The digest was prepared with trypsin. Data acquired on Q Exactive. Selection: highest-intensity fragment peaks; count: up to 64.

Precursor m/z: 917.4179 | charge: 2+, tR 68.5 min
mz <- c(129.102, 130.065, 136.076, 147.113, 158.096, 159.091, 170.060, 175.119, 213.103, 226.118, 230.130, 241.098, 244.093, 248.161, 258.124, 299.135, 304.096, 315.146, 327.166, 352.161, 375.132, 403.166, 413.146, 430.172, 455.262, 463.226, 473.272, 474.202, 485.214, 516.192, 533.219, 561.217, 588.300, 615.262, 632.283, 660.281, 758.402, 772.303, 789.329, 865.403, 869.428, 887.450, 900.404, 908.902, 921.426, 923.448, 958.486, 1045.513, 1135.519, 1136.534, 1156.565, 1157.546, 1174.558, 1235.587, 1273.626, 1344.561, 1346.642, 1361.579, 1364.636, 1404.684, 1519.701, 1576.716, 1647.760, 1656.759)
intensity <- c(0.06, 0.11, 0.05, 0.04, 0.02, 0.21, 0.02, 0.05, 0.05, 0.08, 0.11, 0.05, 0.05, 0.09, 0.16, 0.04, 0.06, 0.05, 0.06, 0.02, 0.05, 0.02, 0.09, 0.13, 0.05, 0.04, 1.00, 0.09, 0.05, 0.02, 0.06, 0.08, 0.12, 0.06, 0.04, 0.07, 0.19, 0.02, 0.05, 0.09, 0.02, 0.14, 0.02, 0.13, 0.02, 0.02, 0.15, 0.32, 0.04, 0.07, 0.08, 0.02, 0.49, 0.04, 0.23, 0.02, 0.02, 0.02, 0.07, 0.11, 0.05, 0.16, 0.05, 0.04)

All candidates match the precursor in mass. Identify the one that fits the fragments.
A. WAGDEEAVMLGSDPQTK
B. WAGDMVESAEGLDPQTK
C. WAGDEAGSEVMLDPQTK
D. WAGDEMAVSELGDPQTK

The answer is WAGDMVESAEGLDPQTK, option B.

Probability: 99%
Fragment annotation: 147.11 = y1, 248.16 = y2, 473.27 = y4, 588.30 = y5, 758.40 = y7, 887.45 = y8, 958.49 = y9, 1045.51 = y10, 1174.56 = y11, 1273.63 = y12, 1404.68 = y13, 1519.70 = y14, 1576.72 = y15, 1647.76 = y16, 258.12 = b2, 315.15 = b3, 430.17 = b4, 561.22 = b5, 660.28 = b6, 789.33 = b7, 1361.58 = b13, 129.10 = y1-H2O, 455.26 = y4-H2O, 869.43 = y8-H2O, 1157.55 = y11-NH3, 230.13 = a2, 533.22 = a5, 632.28 = a6, 908.90 = prec-NH3++, 226.12 = PQ internal, 244.09 = AGD internal, 304.10 = GDM internal, 327.17 = PQT internal, 375.13 = AGDM internal, 403.17 = GDMV internal, 159.09 = imm(W)